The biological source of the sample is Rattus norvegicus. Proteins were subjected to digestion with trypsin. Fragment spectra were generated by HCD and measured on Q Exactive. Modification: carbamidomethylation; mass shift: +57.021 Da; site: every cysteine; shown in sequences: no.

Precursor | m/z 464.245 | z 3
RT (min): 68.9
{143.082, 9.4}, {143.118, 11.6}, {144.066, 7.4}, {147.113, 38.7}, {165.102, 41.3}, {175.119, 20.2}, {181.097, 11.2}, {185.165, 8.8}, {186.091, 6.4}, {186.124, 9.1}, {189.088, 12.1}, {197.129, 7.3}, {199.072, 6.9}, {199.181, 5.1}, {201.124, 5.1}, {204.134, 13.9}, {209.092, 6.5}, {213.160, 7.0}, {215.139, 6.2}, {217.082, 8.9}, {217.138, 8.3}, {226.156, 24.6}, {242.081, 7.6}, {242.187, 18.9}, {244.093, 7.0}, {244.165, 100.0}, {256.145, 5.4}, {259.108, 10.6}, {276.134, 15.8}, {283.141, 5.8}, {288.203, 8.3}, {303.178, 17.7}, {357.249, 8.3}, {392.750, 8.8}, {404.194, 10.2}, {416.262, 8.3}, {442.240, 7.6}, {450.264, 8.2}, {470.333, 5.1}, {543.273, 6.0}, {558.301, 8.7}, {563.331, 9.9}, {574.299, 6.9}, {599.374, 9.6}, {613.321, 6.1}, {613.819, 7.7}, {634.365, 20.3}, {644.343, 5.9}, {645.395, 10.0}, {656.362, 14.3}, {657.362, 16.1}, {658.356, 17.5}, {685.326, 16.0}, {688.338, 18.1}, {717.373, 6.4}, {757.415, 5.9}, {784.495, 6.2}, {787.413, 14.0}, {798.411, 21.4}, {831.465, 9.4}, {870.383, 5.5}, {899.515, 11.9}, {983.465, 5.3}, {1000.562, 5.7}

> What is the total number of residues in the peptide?
12 residues.

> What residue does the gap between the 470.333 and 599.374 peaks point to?
That is a gap of 129.041, so it matches glutamate (E) (residue mass 129.043).

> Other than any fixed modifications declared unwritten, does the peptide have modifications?
No modifications to list.

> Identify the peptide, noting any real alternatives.
#1 FQDTDGKELLPK [0.99]

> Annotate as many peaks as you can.
147.113 = y1; 226.156 = y2-H2O; 244.165 = y2; 259.108 = b2-NH3; 276.134 = b2; 357.249 = y3; 392.750 = y7^2; 450.264 = y8^2; 470.333 = y4; 558.301 = y10^2; 599.374 = y5; 613.321 = y11-H2O^2; 613.819 = y11-NH3^2; 784.495 = y7; 899.515 = y8; 1000.562 = y9

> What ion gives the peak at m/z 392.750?
Assignment for m/z 392.750: y7^2, i.e. the last 7 residues (GKELLPK), charge 2+.